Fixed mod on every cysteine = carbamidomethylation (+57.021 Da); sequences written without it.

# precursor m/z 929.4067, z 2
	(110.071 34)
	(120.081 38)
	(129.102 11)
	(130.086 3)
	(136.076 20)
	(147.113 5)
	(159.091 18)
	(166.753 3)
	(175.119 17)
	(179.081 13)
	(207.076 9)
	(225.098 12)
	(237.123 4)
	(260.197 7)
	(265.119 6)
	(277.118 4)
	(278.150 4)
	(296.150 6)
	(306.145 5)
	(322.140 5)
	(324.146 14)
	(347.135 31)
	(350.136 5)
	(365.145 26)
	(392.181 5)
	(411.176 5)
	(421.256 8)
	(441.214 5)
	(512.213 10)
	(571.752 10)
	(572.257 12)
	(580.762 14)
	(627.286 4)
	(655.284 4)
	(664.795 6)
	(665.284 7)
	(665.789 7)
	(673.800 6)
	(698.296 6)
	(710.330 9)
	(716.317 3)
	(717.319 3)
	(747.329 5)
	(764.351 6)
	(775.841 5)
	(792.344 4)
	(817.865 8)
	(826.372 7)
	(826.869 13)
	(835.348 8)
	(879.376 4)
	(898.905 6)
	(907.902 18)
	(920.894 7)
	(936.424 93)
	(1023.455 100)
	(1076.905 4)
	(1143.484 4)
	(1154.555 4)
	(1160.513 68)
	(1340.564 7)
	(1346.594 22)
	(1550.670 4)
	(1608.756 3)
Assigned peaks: 175.119 y1 +R | 421.256 y3 +FV | 710.330 y5 +CE | 936.424 y7 +PE | 1023.455 y8 +S | 1160.513 y9 +H | 580.762 y9^2+ | 1346.594 y10 +W | 673.800 y10^2+ | 747.329 y11^2+ +F | 1550.670 y12 +G | 775.841 y12^2+ | 826.372 y13^2+ +T | 207.076 b1 +[+43.0058]-Y | 365.145 b3 +TG | 512.213 b4 +F | 698.296 b5 +W | 835.348 b6 +H | 1143.484 y9-NH3 | 571.752 y9-H2O^2+ | 664.795 y10-H2O^2+ | 665.284 y10-NH3^2+ | 347.135 b3-H2O | 179.081 a1 | 920.894 precursor-NH3^2+ | 225.098 internal HS | 277.118 internal EF | 296.150 internal WH-CO | 306.145 internal TGF | 324.146 internal WH | 411.176 internal WHS | 110.071 immonium H | 120.081 immonium F | 136.076 immonium Y | 159.091 immonium W | 572.257 y9-H2O^2+ isotope | 665.789 y10-NH3^2+ isotope | 826.869 y13^2+ isotope
Sequences that fit:
- [+43.0058]-YTGFWHSPECEFVR (confidence 99%)
Mods: carbamylation on the N-terminus
Explained intensity: 83%

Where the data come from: The sample was prepared from Homo sapiens. The sample: clinical group: histologically normal; time: adult; material: liver; extract: SDS-PAGE gel protein fractionation; method: gel fractionation, LTQ Orbitrap Velos; fraction: 01. Precursors were fragmented using HCD.